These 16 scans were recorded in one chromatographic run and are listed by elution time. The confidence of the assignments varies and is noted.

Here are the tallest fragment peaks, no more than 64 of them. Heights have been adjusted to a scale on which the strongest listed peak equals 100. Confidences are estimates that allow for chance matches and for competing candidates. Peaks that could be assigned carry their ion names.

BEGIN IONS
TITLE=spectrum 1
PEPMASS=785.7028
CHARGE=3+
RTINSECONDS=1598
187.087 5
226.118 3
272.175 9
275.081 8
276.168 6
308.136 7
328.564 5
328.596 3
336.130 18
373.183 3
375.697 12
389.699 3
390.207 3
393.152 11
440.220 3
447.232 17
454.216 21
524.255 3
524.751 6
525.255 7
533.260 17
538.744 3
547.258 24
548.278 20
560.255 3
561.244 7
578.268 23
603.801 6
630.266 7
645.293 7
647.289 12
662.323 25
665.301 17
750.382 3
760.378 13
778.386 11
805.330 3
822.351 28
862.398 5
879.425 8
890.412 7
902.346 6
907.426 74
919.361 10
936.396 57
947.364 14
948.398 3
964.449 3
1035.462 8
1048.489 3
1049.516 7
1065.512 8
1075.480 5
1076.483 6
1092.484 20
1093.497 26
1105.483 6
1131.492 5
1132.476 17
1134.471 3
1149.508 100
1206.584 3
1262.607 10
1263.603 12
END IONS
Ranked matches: no peptide assigned

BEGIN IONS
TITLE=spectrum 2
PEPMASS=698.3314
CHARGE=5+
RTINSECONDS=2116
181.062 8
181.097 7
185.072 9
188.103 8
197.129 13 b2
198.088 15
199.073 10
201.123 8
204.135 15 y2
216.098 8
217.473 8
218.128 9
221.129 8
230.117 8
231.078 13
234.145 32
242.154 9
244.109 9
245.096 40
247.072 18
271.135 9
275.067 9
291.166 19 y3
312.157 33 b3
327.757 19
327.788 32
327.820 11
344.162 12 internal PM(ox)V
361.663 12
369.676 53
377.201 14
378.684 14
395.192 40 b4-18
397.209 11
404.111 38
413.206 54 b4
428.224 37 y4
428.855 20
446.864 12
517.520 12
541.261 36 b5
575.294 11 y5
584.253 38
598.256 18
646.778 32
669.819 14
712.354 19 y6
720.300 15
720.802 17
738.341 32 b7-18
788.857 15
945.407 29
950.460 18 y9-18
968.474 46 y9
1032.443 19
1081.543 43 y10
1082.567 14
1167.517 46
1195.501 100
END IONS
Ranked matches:
1) (+26)-LGDTQQSIPGNEERFDSYPM(ox)VLGAQHFHSGK | unlikely

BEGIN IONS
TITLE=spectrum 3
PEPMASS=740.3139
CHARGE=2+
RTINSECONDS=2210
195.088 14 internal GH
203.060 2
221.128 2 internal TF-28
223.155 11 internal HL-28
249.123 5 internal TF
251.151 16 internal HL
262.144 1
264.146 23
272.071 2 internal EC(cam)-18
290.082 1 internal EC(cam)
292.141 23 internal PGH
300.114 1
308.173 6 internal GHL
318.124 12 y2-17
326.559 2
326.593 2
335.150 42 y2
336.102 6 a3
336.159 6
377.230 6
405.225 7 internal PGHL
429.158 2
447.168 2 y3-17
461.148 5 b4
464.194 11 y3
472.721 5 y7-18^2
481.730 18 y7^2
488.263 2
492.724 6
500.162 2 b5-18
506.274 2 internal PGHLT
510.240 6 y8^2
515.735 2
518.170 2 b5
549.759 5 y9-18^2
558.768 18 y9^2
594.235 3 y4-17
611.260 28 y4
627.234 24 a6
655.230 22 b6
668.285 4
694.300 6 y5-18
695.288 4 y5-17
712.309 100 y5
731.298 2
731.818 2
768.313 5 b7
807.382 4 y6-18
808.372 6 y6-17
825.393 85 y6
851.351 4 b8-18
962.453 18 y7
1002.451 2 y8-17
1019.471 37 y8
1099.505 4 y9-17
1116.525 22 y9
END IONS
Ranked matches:
1) C(pyrocam)GYPGHLTFEC(cam)R | likely

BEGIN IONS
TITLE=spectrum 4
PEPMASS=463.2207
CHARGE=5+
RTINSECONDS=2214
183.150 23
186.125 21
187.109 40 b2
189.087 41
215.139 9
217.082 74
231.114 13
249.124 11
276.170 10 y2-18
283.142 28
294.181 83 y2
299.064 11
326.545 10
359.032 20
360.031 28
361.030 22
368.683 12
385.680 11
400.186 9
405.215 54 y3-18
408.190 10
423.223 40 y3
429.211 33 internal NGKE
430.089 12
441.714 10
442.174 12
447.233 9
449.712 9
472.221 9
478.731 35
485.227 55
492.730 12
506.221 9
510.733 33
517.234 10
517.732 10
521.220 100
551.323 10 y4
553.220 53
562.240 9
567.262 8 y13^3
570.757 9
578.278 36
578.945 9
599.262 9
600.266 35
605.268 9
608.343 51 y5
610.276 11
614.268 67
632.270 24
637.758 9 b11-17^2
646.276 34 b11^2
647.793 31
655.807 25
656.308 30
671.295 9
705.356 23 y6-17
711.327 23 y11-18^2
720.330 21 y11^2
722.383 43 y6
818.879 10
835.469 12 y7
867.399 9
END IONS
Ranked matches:
1) SVSELPIM(ox)HQDWLNGKEFK plus a calcium ion in place of two protons (+37.947 Da), site not determined | probable

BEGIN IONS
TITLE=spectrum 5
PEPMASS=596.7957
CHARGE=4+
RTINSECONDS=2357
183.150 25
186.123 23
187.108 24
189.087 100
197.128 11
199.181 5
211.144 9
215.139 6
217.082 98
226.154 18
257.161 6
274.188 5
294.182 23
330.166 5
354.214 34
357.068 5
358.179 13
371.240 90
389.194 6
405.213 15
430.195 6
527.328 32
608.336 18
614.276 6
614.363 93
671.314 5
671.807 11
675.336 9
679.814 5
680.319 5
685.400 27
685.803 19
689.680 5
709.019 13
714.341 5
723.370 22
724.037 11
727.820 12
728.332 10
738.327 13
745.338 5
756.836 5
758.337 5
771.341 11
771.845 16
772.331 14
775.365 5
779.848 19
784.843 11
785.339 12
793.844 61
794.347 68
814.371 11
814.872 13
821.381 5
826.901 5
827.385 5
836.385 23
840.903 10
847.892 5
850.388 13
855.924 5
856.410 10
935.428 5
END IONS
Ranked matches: no confident match

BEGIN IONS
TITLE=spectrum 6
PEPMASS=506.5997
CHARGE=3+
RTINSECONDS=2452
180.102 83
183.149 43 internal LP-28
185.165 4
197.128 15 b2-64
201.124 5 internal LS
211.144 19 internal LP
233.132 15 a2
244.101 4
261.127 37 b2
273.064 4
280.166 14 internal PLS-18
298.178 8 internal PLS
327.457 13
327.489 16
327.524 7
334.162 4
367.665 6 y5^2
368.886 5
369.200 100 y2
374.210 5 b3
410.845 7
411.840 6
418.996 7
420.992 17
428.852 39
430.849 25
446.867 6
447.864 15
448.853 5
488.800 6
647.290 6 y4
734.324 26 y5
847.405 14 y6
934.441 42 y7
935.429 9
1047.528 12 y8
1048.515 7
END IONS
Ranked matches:
1) LM(ox)LPLSLSYDH(cam)R | likely

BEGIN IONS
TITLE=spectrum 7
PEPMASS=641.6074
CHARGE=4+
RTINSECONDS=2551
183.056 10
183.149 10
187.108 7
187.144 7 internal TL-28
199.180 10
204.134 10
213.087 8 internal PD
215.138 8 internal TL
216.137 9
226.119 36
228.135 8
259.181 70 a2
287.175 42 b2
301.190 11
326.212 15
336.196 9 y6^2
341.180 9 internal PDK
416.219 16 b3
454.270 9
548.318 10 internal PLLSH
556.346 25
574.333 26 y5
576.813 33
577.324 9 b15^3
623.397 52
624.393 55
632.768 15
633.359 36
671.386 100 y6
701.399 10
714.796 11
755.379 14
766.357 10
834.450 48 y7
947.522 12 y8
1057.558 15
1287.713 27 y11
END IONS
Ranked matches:
1) (+26)-IFEANKPLLSHPDKIYPGQTLR | unlikely

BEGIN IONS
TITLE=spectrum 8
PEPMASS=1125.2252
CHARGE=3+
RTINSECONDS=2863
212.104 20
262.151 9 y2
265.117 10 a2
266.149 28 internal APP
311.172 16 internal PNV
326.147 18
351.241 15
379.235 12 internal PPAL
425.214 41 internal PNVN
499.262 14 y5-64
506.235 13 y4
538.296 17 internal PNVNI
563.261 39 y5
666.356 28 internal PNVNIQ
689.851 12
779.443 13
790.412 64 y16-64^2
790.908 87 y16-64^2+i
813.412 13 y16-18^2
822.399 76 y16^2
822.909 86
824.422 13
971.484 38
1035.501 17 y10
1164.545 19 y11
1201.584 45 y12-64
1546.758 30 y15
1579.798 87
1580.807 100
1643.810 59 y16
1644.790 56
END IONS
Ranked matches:
1) EYPNVNIQIQAAGSATAPPALTEGTSNLGPM(ox)SR at M+2 | possible
2) EYPNVN(deam)IQIQAAGSATAPPALTEGTSNLGPM(ox)SR at M+1 | unlikely
3) EYPN(deam)VNIQIQAAGSATAPPALTEGTSNLGPM(ox)SR at M+1 | unlikely
A deamidated peptide is hard to tell from a heavier isotope of the unmodified one.

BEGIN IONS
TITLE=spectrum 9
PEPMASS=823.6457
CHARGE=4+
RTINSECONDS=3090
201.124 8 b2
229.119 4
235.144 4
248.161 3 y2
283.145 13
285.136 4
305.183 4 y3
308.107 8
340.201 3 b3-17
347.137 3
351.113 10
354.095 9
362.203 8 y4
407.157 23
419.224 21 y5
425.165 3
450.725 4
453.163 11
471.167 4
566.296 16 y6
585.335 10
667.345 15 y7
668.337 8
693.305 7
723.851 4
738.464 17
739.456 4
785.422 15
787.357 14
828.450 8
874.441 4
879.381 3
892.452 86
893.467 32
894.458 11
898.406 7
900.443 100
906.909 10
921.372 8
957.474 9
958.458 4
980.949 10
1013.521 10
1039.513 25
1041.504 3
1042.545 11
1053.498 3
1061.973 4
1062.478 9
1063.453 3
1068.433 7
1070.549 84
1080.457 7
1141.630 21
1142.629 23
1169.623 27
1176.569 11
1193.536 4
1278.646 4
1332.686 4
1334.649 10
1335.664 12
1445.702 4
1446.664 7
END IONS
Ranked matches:
1) ISRMEAEDLGIYFC(cam)SQTTHVPWTFGGGTK at M+3 | probable
Chemical formula: C146H218N38O45S2

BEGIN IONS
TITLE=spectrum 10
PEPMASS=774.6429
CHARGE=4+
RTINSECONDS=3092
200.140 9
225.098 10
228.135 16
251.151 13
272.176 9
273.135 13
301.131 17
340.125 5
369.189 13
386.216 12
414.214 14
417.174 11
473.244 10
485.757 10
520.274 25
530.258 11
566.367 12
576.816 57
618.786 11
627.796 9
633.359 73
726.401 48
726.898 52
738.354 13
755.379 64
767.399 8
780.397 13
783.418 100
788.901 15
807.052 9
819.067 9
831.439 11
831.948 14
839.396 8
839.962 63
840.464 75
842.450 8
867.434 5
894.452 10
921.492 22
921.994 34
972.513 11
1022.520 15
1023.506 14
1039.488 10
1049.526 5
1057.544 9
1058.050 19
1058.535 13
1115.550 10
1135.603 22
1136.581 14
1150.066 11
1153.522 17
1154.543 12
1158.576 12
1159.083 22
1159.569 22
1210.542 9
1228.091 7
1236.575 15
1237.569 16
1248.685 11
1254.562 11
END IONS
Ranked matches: unidentified

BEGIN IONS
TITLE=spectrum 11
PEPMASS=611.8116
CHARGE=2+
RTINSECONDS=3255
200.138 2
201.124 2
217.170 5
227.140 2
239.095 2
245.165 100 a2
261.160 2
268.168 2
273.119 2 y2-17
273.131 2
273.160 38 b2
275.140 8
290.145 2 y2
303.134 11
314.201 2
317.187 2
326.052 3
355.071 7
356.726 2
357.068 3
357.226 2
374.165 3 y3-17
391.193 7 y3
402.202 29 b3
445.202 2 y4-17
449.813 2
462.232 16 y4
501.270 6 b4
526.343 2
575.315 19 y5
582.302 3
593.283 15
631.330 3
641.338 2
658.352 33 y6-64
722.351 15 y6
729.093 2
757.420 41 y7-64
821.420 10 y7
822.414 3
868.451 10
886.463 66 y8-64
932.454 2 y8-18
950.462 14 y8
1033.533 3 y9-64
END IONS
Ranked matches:
1) (+26)-VFEVM(ox)LATDR | probable

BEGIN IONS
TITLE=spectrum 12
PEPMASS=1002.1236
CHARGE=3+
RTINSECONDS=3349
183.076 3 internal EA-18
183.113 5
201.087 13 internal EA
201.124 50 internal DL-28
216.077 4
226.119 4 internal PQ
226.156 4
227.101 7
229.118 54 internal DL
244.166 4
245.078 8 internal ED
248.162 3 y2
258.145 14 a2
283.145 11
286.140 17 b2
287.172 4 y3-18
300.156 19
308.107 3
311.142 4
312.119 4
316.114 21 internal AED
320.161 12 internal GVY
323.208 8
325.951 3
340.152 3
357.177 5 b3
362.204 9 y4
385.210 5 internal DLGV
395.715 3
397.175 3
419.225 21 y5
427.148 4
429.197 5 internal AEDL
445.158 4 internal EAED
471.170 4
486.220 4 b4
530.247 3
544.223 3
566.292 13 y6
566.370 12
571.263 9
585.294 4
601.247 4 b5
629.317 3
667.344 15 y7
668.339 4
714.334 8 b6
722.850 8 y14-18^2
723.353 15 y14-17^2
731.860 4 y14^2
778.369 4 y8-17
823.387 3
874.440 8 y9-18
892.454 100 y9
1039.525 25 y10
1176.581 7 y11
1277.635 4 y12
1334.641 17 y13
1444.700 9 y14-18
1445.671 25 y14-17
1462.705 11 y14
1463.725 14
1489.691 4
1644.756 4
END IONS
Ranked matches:
1) (cam)-VEAEDLGVYYC(cam)WQGTHFPQTFGGGTK | possible
2) VE(cam)AEDLGVYYC(cam)WQGTHFPQTFGGGTK | unlikely
3) VEAE(cam)DLGVYYC(cam)WQGTHFPQTFGGGTK | unlikely
The doubt is over which residue is modified.

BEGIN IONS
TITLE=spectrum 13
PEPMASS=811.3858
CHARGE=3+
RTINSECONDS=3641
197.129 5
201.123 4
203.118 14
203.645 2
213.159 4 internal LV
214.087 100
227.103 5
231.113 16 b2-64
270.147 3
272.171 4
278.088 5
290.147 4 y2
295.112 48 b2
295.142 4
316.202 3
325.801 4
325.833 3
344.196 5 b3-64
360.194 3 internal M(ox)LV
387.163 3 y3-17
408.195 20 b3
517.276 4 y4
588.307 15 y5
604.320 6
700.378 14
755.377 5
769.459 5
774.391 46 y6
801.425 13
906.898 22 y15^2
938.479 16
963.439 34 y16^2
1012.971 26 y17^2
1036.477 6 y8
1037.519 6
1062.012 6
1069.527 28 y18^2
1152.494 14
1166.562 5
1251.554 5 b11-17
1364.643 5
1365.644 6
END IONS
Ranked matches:
1) FM(ox)LVLASNQPEQFDWAINDR plus a sodium ion in place of a proton (+21.982 Da), site not determined | possible

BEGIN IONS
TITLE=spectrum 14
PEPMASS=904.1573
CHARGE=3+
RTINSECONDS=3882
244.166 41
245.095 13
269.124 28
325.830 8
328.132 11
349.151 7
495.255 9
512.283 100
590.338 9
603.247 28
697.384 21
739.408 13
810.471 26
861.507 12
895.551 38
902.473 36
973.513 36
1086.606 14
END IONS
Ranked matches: none found

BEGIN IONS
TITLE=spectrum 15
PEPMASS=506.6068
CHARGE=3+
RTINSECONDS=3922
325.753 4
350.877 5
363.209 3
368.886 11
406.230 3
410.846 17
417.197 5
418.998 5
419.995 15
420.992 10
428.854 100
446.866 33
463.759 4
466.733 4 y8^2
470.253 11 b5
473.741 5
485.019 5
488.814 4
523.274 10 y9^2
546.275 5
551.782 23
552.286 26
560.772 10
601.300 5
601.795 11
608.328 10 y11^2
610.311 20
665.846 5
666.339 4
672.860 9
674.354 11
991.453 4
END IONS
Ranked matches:
1) GEIAVLDIQDEKGK at M+3 | unlikely
2) TGAGKSATGNSILGQR | unlikely
Another sequence also explains some of the peaks.

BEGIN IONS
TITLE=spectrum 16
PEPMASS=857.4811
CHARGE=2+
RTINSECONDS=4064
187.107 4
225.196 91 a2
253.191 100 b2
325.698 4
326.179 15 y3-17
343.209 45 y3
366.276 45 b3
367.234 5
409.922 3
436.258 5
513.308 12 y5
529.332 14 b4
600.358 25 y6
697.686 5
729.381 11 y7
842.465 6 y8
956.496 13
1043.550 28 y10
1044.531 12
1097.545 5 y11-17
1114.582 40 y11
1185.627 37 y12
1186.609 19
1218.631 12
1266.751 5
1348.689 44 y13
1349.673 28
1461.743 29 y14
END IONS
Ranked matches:
1) (+26)-LLIYAASNLESGIPAR | probable

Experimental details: The digest was prepared with trypsin. For these measurements the instrument was Q Exactive and fragmentation was done by HCD.